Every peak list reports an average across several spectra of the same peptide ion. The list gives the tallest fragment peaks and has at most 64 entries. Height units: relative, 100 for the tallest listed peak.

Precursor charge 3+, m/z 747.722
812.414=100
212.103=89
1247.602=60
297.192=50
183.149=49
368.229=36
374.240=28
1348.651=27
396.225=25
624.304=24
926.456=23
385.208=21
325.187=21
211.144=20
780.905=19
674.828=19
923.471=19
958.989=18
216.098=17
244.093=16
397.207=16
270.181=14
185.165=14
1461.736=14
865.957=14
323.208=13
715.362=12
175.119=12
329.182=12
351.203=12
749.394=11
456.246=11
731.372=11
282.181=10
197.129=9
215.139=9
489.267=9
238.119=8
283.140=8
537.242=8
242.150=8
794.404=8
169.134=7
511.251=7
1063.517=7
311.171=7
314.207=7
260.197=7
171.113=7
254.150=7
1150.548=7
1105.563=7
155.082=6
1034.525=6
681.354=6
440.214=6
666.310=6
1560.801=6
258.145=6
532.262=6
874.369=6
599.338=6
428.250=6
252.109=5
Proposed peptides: {"GGPLADGIVITPSHNPPEDGGIK": "99%"}
Modifications: none | Chemical formula: C98H157N27O33 | Intensity explained: 81% | Bonds covered: 16 of 22 | From protein: Phosphoglucomutase (pgm, P36938) | Protein positions: 134-156
Peak assignments:
mz,ion
155.082,int(GP)
171.113,int(GI)
183.149,int(PL-CO)
197.129,int(IT-H2O)
211.144,int(PL)
212.103,b3
215.139,int(IT)
244.093,int(ADG)
252.109,int(HN)
260.197,y2
270.181,int(GIV)
282.181,int(PLA)
297.192,a4
314.207,int(VIT)
325.187,b4
368.229,a5
374.240,y4
385.208,int(DGIV)
396.225,b5
397.207,int(PLAD)
489.267,y5
511.251,b6
532.262,y10^2
624.304,y12^2
666.310,y13-NH3^2
674.828,y13^2
681.354,b8
715.362,y7
731.372,y14^2
780.905,y15^2
794.404,y8-H2O
812.414,y8
865.957,y17^2
923.471,y18^2
926.456,y9
958.989,y19^2
1063.517,y10
1150.548,y11
1247.602,y12
1348.651,y13
1461.736,y14
1560.801,y15

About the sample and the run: The sample was taken from Escherichia coli. Dissociation method: HCD.